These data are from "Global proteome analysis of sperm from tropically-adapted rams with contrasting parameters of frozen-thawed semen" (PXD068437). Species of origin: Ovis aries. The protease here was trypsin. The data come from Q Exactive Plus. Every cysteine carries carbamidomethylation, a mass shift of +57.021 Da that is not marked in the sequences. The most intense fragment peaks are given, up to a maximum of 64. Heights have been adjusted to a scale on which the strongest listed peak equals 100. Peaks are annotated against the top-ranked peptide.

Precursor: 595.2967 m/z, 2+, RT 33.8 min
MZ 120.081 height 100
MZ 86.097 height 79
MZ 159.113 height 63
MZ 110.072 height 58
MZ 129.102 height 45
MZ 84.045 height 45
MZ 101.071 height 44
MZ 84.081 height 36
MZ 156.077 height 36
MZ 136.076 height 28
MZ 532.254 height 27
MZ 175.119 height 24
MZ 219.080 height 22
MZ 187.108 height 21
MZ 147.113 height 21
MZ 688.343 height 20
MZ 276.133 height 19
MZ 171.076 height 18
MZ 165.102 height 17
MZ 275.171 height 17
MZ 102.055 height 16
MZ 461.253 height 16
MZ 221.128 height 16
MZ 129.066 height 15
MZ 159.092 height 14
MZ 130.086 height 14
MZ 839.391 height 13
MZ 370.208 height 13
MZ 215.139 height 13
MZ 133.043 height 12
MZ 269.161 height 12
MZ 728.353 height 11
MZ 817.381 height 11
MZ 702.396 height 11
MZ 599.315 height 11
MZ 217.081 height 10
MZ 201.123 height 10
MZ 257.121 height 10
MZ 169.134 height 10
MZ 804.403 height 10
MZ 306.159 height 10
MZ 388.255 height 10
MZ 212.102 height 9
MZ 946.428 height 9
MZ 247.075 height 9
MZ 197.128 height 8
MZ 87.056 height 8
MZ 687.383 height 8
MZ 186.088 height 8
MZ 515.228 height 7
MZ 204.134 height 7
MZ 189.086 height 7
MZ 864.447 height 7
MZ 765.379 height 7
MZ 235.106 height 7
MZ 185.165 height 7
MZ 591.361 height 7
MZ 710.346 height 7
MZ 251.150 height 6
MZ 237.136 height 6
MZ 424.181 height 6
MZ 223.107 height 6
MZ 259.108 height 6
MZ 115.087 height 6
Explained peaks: {"84.045": "Imm-E-H2O", "86.097": "Imm-L/I", "101.071": "Imm-Q", "102.055": "Imm-E", "110.072": "Imm-H", "120.081": "Imm-F", "156.077": "y1", "159.113": "a2", "187.108": "b2", "251.150": "y2-H2O", "269.161": "y2", "370.208": "y3", "599.315": "y5", "710.346": "y6-H2O", "728.353": "y6", "839.391": "y7-NH3"}
Putative peptide: SVFQETQTLH
Match probability: 90%
Formula: C52H80N14O18 | Error: +1.1 ppm | Matched intensity: 46% | Bonds covered: 6 of 9 | Protein match: Membrane spanning 4-domains A14 (MS4A14, A0AC11BYQ7) | Residues: 656-665 | Precursor neutral mass: 1188.579 Da | Stretches of unproven order: S1-V2, F3-Q4, T6-Q7